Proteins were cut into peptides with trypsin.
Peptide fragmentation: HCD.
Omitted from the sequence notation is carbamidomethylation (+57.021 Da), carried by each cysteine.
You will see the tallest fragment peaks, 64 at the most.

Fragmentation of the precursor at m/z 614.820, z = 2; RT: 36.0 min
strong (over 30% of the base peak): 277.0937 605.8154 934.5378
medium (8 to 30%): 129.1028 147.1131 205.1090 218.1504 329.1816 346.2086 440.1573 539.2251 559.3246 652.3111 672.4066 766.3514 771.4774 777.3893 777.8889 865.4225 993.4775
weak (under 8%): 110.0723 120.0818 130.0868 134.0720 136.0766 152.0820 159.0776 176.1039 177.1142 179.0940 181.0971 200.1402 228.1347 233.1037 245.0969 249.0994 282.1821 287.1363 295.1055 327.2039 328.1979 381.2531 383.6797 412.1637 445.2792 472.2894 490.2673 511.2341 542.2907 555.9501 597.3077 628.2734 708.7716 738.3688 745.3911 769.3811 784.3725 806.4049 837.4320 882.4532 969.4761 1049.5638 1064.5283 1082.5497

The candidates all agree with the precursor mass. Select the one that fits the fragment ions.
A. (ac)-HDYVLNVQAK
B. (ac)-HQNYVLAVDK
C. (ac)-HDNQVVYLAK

A, which is (ac)-HDYVLNVQAK. b and y ions matched in the spectrum: 11 for A, 2 for B and 5 for C.

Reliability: 0.99
Interpreted peaks: 277.0937 b2-H2O, 605.8154 prec-H2O++, 934.5378 y8, 766.3514 b6-H2O, 440.1573 b3-H2O, 539.2251 b4-H2O, 672.4066 y6, 218.1504 y2, 865.4225 b7-H2O, 129.1028 y1-H2O, 147.1131 y1, 771.4774 y7, 652.3111 b5-H2O, 346.2086 y3, 329.1816 y3-NH3, 993.4775 b8-H2O, 559.3246 y5, 152.0820 a1, 130.0868 y1-NH3, 328.1979 y6-NH3++, 445.2792 y4, 228.1347 int(LN), 1049.5638 y9, 200.1402 y2-H2O, 136.0766 imm. Y, 295.1055 b2, 327.2039 int(VLN), 1064.5283 b9-H2O, 490.2673 int(YVLN), 383.6797 b6-H2O++, 784.3725 b6, 542.2907 y5-NH3, 110.0723 imm. H